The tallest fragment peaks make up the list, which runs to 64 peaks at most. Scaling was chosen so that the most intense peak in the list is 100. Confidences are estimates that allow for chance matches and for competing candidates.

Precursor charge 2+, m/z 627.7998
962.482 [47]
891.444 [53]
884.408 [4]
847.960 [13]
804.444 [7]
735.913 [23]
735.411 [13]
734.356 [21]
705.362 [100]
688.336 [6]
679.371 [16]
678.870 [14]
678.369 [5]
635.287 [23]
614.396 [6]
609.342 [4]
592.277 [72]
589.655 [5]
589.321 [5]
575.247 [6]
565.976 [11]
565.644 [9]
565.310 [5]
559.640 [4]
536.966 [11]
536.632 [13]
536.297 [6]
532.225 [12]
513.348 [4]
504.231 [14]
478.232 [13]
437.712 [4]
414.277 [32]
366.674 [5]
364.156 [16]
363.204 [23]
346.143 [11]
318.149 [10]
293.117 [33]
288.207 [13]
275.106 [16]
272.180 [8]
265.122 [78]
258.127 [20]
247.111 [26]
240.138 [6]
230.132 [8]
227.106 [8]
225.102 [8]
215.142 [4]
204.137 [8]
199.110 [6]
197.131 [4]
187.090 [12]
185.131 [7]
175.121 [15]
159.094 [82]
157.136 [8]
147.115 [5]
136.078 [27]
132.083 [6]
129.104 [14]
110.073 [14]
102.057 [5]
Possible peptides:
1) EYAWLNDSTR: 0.99
Monoisotopic mass: 1253.5677 Da
Precursor error: +13.8 ppm
Cleavages seen: 7 of 9
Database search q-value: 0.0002
Protein's organism: Brochothrix thermosphacta
Observed mass: 1253.585 Da
Residues whose order the peaks leave open: E1-Y2, S8-T9
Interpreted peaks:
102.057	a1+
136.078	imm Y
159.094	imm W
175.121	y1+
230.132	internal AW-CO
258.127	internal AW
265.122	a2+
275.106	b2-H2O+
293.117	b2+
346.143	b3-H2O+
363.204	y3+
364.156	b3+
437.712	y7-NH3++
478.232	y4+
532.225	b4-H2O+
575.247	y5-NH3+
592.277	y5+
688.336	y6-NH3+
705.362	y6+
891.444	y7+
962.482	y8+
Likely also present: SFREDVPEGSYTVPLGK (3+, m/z 627.66): y1+ 147.115, y2+ 204.137, y4+ 414.277, y5+ 513.348, y6+ 614.396, b5+ 635.287, b6+ 734.356

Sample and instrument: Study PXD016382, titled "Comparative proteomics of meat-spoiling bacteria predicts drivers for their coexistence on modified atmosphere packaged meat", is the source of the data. The sample: material: bacterial cells; medium: meat simulation medium; time: exponential growth phase. Proteolysis was carried out with trypsin. For these measurements the instrument was Q Exactive HF-X and fragmentation was done by HCD.